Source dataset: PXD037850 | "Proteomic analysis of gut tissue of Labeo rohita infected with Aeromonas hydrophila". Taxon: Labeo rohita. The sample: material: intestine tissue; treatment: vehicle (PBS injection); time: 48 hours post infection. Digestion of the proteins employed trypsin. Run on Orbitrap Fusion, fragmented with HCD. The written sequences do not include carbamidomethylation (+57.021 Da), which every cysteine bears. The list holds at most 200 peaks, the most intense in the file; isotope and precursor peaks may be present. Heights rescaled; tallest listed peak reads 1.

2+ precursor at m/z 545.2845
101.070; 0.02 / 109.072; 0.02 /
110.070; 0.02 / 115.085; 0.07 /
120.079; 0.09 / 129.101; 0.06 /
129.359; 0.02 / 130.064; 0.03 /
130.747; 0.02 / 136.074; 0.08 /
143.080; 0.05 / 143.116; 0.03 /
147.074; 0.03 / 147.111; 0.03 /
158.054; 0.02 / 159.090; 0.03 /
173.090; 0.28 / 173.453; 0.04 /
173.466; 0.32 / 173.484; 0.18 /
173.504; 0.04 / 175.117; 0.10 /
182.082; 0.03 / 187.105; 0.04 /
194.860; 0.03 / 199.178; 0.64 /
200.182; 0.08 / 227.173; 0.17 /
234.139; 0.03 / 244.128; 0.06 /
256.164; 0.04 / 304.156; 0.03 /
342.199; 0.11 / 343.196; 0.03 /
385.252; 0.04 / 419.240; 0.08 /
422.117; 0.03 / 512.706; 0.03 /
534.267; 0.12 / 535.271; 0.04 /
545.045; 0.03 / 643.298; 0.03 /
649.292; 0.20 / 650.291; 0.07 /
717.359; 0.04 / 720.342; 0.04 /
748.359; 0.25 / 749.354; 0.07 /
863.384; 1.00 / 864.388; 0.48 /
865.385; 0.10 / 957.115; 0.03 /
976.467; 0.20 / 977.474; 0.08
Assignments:
175.117  y1
199.178  a2
200.182  a2 iso1
227.173  b2
342.199  b3
419.240  y3
534.267  y4
535.271  y4 iso1
649.292  y5
650.291  y5 iso1
748.359  y6
863.384  y7
864.388  y7 iso1
865.385  y7 iso2
976.467  y8
977.474  y8 iso1
Proposed peptide: LLDVDDLMR, probability 99%
Chemical formula: C46H80N12O16S
Calculated monoisotopic mass: 1088.5536 Da
Precursor error: +0.8 ppm
Explained intensity: 64%
Cleavages seen: 7 of 8
Observed mass: 1088.554 Da
Order not shown by the fragments: L7-M8